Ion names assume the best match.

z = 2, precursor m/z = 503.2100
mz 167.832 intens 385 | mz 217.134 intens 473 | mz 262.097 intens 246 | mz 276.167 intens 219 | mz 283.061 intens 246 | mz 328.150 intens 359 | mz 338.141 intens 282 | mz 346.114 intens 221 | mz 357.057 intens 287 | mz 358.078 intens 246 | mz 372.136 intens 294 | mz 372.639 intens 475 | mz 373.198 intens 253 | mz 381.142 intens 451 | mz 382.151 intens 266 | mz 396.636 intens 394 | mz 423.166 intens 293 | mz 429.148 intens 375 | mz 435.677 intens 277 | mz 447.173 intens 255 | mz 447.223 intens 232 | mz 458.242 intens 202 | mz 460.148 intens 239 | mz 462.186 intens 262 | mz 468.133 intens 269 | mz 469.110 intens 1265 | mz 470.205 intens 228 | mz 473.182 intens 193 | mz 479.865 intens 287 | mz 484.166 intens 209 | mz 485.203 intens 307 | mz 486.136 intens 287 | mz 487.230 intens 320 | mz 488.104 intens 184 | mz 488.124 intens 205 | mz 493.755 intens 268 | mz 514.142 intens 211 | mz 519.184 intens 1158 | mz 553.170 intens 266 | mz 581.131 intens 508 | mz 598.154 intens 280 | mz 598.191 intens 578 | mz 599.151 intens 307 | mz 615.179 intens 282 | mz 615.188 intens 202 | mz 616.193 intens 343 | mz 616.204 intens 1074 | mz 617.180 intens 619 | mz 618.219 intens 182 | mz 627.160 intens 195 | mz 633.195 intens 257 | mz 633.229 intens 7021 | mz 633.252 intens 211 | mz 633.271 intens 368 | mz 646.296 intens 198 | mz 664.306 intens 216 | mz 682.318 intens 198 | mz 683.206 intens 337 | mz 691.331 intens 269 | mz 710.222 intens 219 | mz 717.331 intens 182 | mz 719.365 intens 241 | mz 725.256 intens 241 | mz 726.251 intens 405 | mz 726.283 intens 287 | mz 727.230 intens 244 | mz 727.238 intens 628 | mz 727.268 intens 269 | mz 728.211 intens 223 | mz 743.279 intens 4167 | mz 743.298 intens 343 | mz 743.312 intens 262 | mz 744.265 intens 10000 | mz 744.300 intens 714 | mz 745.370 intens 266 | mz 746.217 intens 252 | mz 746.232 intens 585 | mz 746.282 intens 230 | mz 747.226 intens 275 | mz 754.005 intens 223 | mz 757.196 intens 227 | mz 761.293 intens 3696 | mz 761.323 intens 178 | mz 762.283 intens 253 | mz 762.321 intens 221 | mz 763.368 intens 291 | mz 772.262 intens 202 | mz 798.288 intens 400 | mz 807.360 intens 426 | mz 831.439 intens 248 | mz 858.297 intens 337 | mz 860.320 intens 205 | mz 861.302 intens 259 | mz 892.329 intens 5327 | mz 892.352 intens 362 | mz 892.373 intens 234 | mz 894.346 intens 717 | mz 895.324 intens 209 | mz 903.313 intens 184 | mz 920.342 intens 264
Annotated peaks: [(744.265, "y5-NH3"), (633.229, "y4"), (892.329, "y6"), (743.279, "y5-H2O"), (761.293, "y5"), (519.184, "y3"), (616.204, "y4-NH3"), (617.180, "MQNY[Phospho] internal"), (372.639, "y5-NH3²⁺"), (217.134, "a2"), (381.142, "y5²⁺"), (487.230, "b4"), (372.136, "y5-H2O²⁺"), (486.136, "QNY[Phospho] internal"), (615.179, "QNY[Phospho]E internal"), (373.198, "b3"), (358.078, "NY[Phospho] internal"), (470.205, "b4-NH3")]
Suggested sequence: LMQNY[Phospho]EK, good
Chemical formula: C40H65N10O16PS
Cleavages seen: 4 of 6
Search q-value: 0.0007
Species: Homo sapiens
Measured neutral mass: 1004.405 Da

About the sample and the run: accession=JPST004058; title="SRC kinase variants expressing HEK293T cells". The analysed material came from Homo sapiens. Sample details: strain: HEK293T; material: cell lysate; extract: TiO2 phosphopeptide enrichment. The protease used was trypsin.